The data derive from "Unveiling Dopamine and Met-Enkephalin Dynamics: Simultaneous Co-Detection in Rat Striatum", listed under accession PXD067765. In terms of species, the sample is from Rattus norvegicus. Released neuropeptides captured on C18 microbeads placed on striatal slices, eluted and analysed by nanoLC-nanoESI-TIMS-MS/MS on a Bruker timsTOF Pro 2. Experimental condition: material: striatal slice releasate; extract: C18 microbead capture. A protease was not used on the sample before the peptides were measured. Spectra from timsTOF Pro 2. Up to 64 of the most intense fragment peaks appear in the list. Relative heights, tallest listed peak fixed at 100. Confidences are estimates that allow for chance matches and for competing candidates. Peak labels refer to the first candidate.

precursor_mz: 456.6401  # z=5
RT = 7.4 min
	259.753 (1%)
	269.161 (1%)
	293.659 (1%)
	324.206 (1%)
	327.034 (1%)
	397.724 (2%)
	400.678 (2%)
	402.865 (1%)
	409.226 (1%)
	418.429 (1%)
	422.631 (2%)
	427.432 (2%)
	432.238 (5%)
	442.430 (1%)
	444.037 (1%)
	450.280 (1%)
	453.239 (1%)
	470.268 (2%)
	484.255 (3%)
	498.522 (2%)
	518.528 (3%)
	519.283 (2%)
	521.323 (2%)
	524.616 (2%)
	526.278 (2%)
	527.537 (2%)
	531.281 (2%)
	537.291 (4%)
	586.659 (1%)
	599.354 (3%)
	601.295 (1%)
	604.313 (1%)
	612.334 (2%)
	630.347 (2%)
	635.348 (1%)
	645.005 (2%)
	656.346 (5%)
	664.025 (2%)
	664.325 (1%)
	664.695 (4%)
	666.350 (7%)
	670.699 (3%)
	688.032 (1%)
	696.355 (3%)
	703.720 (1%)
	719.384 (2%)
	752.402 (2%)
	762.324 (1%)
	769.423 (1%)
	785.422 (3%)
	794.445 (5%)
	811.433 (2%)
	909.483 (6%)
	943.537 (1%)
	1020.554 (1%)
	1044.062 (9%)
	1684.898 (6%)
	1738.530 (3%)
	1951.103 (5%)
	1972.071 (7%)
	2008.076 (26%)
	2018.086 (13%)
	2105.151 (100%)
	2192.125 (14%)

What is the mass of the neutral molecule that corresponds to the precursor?
2278.164 Da, calculated as (m/z − 1.00728) × 5.

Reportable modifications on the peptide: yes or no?
None to report.

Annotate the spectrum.
y3 = 409.226, y4 = 537.291, y4 2+ = 269.161, y5 = 666.350, y6 = 794.445, y6 2+ = 397.724, y7 = 909.483, y8 2+ = 519.283, y10 3+ = 432.238, y12 2+ = 769.423, y15 = 1951.103, y16 = 2008.076, y17 = 2105.151, y18 = 2192.125, y8-NH3 = 1020.554, y11-H2O 2+ = 696.355, y17-H2O 2+ = 1044.062, b9-H2O 2+ = 484.255, p-NH3 5+ = 453.239

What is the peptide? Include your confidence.
SSPGKREKDKEKDKEKRFS (very strong, 99%)